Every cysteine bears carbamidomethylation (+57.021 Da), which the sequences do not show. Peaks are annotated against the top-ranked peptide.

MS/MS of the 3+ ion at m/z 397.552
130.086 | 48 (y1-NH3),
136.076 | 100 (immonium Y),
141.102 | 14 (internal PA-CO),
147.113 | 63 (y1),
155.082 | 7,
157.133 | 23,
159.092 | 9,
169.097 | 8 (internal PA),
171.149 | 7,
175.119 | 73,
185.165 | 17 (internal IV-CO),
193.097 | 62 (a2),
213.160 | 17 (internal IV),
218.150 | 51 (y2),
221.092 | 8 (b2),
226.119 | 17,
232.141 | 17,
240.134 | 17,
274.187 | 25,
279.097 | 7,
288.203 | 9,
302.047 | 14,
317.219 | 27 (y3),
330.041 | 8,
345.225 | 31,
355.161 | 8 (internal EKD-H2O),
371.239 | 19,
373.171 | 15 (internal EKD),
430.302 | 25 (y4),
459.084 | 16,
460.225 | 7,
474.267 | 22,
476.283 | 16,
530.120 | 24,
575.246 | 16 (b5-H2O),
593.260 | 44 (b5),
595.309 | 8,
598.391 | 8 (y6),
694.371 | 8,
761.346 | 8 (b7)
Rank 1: GYEKDPAIVAK
P(correct): 99%
Alternatives: none found
PTMs: none | Molecular formula: C54H87N13O17 | Cleavages seen: 6 of 10 | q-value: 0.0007 | Order not shown by the fragments: G1-Y2, E3-D5, P6-A7

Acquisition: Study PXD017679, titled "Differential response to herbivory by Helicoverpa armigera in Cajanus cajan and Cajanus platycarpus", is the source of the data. Taxon: Cajanus cajan. The sample: material: leaf. The proteins were cleaved with trypsin. The experiment used Q Exactive HF as its mass spectrometer.